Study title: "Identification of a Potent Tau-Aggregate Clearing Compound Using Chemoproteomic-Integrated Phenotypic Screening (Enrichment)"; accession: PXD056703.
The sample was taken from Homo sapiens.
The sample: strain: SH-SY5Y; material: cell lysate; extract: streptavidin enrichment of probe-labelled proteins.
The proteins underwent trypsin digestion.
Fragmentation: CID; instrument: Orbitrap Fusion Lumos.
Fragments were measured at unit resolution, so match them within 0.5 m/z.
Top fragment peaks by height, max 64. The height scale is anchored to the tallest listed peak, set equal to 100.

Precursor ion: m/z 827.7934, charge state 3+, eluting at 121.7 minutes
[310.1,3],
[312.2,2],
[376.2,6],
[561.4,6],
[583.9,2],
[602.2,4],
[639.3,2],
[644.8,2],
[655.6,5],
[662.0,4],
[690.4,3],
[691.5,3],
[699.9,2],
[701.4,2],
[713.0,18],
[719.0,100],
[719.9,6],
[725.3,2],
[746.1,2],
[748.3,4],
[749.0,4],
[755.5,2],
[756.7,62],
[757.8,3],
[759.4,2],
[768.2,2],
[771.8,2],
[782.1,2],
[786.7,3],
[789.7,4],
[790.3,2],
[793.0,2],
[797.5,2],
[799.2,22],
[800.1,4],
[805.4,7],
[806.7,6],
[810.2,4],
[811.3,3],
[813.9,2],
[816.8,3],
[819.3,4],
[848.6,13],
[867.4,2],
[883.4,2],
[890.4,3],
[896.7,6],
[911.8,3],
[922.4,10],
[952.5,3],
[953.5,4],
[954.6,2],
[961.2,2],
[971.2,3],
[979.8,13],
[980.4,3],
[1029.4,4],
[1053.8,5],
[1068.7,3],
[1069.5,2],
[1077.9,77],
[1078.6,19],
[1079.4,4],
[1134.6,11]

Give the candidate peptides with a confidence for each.
- ITLPVDFVTADK[TMT6plex]FDENAK[TMT6plex] - 99%

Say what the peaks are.
376.2	y1
561.4	y3
639.3	b6
690.4	y4
713.0	y8^2+ or y15-18^3+
719.0	y15^3+
756.7	y16^3+ or b12-18^2+
799.2	y10^2+
805.4	y5
848.6	y11^2+
867.4	b8-18
896.7	b14^2+
922.4	y12^2+
952.5	y6
979.8	y13^2+
1053.8	b17^2+
1077.9	y15^2+
1134.6	y16^2+

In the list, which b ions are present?
b6, b14 and b17.

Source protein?
Phosphoglycerate kinase 1 (PGK1, P00558), residues 280 to 297.